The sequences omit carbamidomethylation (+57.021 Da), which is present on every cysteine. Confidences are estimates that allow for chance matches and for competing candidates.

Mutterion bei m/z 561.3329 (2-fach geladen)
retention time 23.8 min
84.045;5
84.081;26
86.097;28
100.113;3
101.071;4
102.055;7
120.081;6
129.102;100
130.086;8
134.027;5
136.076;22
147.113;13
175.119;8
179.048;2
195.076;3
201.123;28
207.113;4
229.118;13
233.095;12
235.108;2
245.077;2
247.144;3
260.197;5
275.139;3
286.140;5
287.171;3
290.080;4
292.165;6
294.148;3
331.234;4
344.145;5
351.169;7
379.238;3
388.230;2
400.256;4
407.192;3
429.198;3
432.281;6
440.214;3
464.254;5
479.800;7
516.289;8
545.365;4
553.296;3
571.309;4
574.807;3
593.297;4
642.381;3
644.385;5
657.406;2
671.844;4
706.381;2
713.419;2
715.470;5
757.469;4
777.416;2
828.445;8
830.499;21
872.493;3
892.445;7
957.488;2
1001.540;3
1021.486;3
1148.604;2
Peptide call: YKDGIITALK
Assignment confidence: secure
PTMs: none; Molecular formula: C52H88N12O15; Calculated monoisotopic mass: 1120.6492 Da; Precursor mass error: +1.8 ppm; Explained intensity: 54%; Backbone bonds with an ion: 8 of 9; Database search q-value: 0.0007; Taxon: Acetivibrio thermocellus
Annotation: {"147.11": "y1", "260.20": "y2", "331.23": "y3", "432.28": "y4", "545.37": "y5", "715.47": "y7", "830.50": "y8", "479.80": "y9 2+", "292.17": "b2", "407.19": "b3", "129.10": "y1-H2O", "130.09": "y1-NH3", "275.14": "b2-NH3", "286.14": "internal DGI", "84.08": "immonium K-NH3", "86.10": "immonium L/I", "136.08": "immonium Y"}

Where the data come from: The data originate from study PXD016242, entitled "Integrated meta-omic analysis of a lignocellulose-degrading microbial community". Conditions of this sample: organism: SEM1b microbial consortium (Ruminiclostridium thermocellum, Coprothermobacter proteolyticus, Methanothermobacter thermautotrophicus and others); material: cells from culture; medium: spruce cellulose medium; time: 23 h. Proteins were subjected to digestion with trypsin. Note that the data were acquired on Q Exactive with HCD fragmentation.